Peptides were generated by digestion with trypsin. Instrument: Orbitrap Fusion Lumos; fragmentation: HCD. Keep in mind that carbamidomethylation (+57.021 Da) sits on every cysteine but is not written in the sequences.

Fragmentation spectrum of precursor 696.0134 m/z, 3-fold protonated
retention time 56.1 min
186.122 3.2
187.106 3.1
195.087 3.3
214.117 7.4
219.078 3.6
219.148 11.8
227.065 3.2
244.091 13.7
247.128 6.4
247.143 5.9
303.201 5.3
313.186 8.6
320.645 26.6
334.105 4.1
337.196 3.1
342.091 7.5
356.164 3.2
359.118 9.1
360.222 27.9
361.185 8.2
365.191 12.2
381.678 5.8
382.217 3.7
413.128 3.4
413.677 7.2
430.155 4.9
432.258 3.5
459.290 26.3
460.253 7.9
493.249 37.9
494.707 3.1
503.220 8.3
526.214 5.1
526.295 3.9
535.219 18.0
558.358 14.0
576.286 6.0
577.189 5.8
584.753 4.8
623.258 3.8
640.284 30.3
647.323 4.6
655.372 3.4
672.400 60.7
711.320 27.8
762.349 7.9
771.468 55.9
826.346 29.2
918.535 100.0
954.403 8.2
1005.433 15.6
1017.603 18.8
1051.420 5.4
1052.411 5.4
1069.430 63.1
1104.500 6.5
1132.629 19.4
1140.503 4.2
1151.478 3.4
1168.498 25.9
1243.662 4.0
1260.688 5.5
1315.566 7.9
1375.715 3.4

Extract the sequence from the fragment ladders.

The precursor sits at m/z 696.0134 with charge 3+, so the neutral mass is 2085.018 Da.

The y series goes from the C-terminus, and its starting value is water plus a proton (19.018):
y(n) 303.201: +284.183 = maybe K + R; order not shown
y(n) 360.222: +57.021 = G
y(n) 459.290: +99.068 = V
y(n) 558.358: +99.068 = V
y(n) 672.400: +114.042 = N
y(n) 771.468: +99.068 = V
y(n) 918.535: +147.067 = F
y(n) 1017.603: +99.068 = V
y(n) 1132.629: +115.026 = D
y(n) 1260.688: +128.059 = Q
y(n) 1375.715: +115.027 = D
Final y -> MH+: 710.31 = residues not identified by this step

Reading the b ions from the N-terminus, with a proton (1.007) as the start:
b2 195.087: +194.080 = maybe G + H; order not shown
b4 365.191: +170.104 = maybe A + V, or G + L/I; order not shown
b5 493.249: +128.058 = Q
b6 640.284: +147.035 = M(+15.99)
b7 711.320: +71.036 = A
b8 826.346: +115.026 = D
b9 954.403: +128.057 = Q
b10 1069.430: +115.027 = D
b11 1168.498: +99.068 = V
b12 1315.566: +147.068 = F

The steps fix [194.080][170.104]QM[Oxidation]ADQDVFVNVVG[284.183], where a mass stands for residues that they leave open.

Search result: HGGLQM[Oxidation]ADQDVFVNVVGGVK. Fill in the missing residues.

- HG: calculated 194.080, observed 194.080
- GL: calculated 170.106, observed 170.104
- GVK: calculated 284.185, observed 284.183
The peptide's calculated mass is 2085.031 Da.

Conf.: 0.99
Peak identities: {"y3": 303.201, "y4": 360.222, "y5": 459.290, "y6": 558.358, "y7": 672.400, "y8": 771.468, "y9": 918.535, "y10": 1017.603, "y11": 1132.629, "y12": 1260.688, "y13": 1375.715, "b2": 195.087, "b4": 365.191, "b5": 493.249, "b5^2": 247.128, "b6": 640.284, "b6^2": 320.645, "b7": 711.320, "b7^2": 356.164, "b8": 826.346, "b8^2": 413.677, "b9": 954.403, "b10": 1069.430, "b10^2": 535.219, "b11": 1168.498, "b11^2": 584.753, "b12": 1315.566, "y7-17": 655.372, "y12-17": 1243.662, "b6-64": 576.286, "b6-17": 623.258, "b7-64": 647.323, "b8-64": 762.349, "b10-64": 1005.433, "b10-18": 1051.420, "b10-17": 1052.411, "b10-18^2": 526.214, "b11-64": 1104.500, "b11-17": 1151.478, "a4": 337.196, "a11": 1140.503, "VN-28 internal": 186.122, "VN internal": 214.117, "M[Oxidation]A internal": 219.078, "VF-28 internal": 219.148, "DQ internal": 244.091, "VF internal": 247.143, "VNV internal": 313.186, "M[Oxidation]AD internal": 334.105, "DQD internal": 359.118, "FVN internal": 361.185, "ADQD internal": 430.155, "VFVN internal": 460.253}